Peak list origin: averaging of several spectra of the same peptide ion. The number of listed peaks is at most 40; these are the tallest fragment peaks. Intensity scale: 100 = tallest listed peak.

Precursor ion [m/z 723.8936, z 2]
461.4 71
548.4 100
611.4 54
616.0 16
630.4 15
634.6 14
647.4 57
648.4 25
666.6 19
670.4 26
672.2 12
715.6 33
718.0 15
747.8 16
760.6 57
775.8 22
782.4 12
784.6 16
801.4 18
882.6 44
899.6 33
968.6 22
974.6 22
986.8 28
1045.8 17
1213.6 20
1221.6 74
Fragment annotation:
461.4 y4
548.4 y5
630.4 y6-NH3
647.4 y6
648.4 y6 isotope
670.4 b7-NH3
760.6 y7
782.4 b8-H2O
882.6 b9-NH3
899.6 b9
968.6 b10-H2O
974.6 y9
986.8 b10
1045.8 y10
1213.6 b12
Proposed peptides:
- SNLSADVLVSNLSK (0.99)
Molecular formula: C61H107N17O23
Calculated monoisotopic mass: 1445.7726 Da
Matched intensity: 64%
Bond coverage: 7 of 13
Order not fixed by the main ion series: S1-S4, D6-V7, N11-L12, S13-K14

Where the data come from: Species: Danio rerio. Fragmentation type: CID. The fragment scans are low resolution (about ±0.5 m/z).